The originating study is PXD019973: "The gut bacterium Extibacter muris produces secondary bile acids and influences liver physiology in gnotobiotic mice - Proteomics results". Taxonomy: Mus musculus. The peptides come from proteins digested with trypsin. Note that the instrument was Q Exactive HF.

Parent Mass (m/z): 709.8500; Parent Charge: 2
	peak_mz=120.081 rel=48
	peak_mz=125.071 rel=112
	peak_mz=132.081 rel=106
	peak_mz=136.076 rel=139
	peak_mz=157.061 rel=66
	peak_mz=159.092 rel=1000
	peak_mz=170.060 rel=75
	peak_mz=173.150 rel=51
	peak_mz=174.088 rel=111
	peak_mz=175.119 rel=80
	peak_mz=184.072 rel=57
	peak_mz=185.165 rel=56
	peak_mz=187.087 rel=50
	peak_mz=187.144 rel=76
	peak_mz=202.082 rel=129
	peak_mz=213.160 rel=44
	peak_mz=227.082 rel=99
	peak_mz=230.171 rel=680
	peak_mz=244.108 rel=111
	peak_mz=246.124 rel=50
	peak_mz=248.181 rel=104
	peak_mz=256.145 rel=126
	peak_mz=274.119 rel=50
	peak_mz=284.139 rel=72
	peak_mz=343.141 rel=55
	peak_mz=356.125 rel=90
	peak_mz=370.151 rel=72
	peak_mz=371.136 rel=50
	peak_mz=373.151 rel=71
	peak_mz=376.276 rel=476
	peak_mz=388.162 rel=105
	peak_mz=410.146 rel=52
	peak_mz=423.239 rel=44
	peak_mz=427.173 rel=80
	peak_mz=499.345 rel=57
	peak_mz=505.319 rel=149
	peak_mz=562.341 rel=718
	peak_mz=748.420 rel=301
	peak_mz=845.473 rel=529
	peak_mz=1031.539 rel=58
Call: NSWGEPWGEK[TMT6plex]
How sure: confident
PTMs: a TMT 6/10/11-plex tag on K10 | Chemical formula: C62[13C]4H92N15[15N]O19 | Monoisotopic mass: 1417.6829 Da | Mass error: +1.8 ppm | Share of listed intensity explained: 79% | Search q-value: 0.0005 | From protein: Cathepsin Z (Ctsz, Q9WUU7) | Location: 264-273 | Measured neutral mass: 1417.685 Da
Assignments:
	peak_mz=120.081 rel=48 id=unassigned
	peak_mz=125.071 rel=112 id=unassigned
	peak_mz=132.081 rel=106 id=unassigned
	peak_mz=136.076 rel=139 id=unassigned
	peak_mz=157.061 rel=66 id=unassigned
	peak_mz=159.092 rel=1000 id=immonium W
	peak_mz=170.060 rel=75 id=unassigned
	peak_mz=173.150 rel=51 id=unassigned
	peak_mz=174.088 rel=111 id=a2
	peak_mz=175.119 rel=80 id=unassigned
	peak_mz=184.072 rel=57 id=b2-H2O
	peak_mz=185.165 rel=56 id=unassigned
	peak_mz=187.087 rel=50 id=unassigned
	peak_mz=187.144 rel=76 id=unassigned
	peak_mz=202.082 rel=129 id=b2
	peak_mz=213.160 rel=44 id=unassigned
	peak_mz=227.082 rel=99 id=unassigned
	peak_mz=230.171 rel=680 id=cleaved tag
	peak_mz=244.108 rel=111 id=internal WG
	peak_mz=246.124 rel=50 id=internal SW-CO
	peak_mz=248.181 rel=104 id=unassigned
	peak_mz=256.145 rel=126 id=internal PW-CO
	peak_mz=274.119 rel=50 id=internal SW
	peak_mz=284.139 rel=72 id=internal PW
	peak_mz=343.141 rel=55 id=unassigned
	peak_mz=356.125 rel=90 id=unassigned
	peak_mz=370.151 rel=72 id=b3-H2O
	peak_mz=371.136 rel=50 id=b3-NH3
	peak_mz=373.151 rel=71 id=internal WGE
	peak_mz=376.276 rel=476 id=y1
	peak_mz=388.162 rel=105 id=b3
	peak_mz=410.146 rel=52 id=unassigned
	peak_mz=423.239 rel=44 id=y5++
	peak_mz=427.173 rel=80 id=b4-H2O
	peak_mz=499.345 rel=57 id=unassigned
	peak_mz=505.319 rel=149 id=y2
	peak_mz=562.341 rel=718 id=y3
	peak_mz=748.420 rel=301 id=y4
	peak_mz=845.473 rel=529 id=y5
	peak_mz=1031.539 rel=58 id=y7